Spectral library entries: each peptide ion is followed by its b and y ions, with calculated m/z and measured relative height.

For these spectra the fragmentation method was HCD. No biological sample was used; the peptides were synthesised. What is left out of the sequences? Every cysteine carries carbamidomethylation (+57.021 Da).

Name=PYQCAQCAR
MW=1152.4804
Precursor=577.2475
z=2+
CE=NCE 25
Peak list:
893.372/100 = y7,
765.313/70 = y6,
261.123/48 = b2,
389.182/34 = b3,
1056.435/31 = y8,
605.282/30 = y5,
447.189/27 = y7 2+,
528.721/27 = y8 2+,
534.245/16 = y4,
406.187/16 = y3,
549.213/9 = b4,
620.250/7 = b5,
175.119/7 = y1,
246.156/6 = y2,
748.308/6 = b6,
979.376/3 = b8,
908.339/1 = b7

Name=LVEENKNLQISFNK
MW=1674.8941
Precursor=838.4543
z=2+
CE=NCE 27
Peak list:
732.378/100 = y12 2+,
495.256/94 = y4,
963.526/52 = y8,
261.156/46 = y2,
213.160/41 = b2,
1181.652/39 = b10,
608.340/34 = y5,
781.912/27 = y13 2+,
408.224/26 = y3,
1205.664/24 = y10,
1068.568/24 = b9,
736.399/23 = y6,
849.483/22 = y7,
940.510/20 = b8,
667.857/20 = y11 2+,
1091.621/18 = y9,
1463.749/18 = y12,
342.202/17 = b3,
603.336/15 = y10 2+,
1334.706/14 = y11,
827.426/14 = b7,
471.245/12 = b4,
1268.684/12 = b11,
713.383/11 = b6,
147.113/11 = y1,
585.288/10 = b5,
1415.753/10 = b12,
534.788/6 = b9 2+,
591.330/5 = b10 2+,
1529.796/3 = b13,
634.846/3 = b11 2+,
765.402/2 = b13 2+

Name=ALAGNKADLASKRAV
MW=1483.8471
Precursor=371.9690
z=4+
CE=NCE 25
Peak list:
434.249/100 = y13 3+,
372.740/18 = y7 2+,
410.570/17 = y12 3+,
560.352/16 = y5,
471.944/14 = y14 3+,
615.352/12 = y12 2+,
185.128/10 = b2,
465.772/9 = y9 2+,
650.870/7 = y13 2+,
631.389/7 = y6,
529.819/6 = y10 2+,
316.198/5 = y6 2+,
280.679/5 = y5 2+,
586.841/4 = y11 2+,
391.563/4 = y11 3+,
473.319/4 = y4,
430.253/2 = y8 2+,
118.086/2 = y1,
345.224/2 = y3,
371.198/2 = b8 2+,
930.537/1 = y9,
741.389/1 = b8,
744.473/1 = y7,
859.500/1 = y8,
256.166/1 = b3,
353.549/1 = y10 3+,
237.163/1 = y4 2+,
555.325/1 = b6,
189.123/1 = y2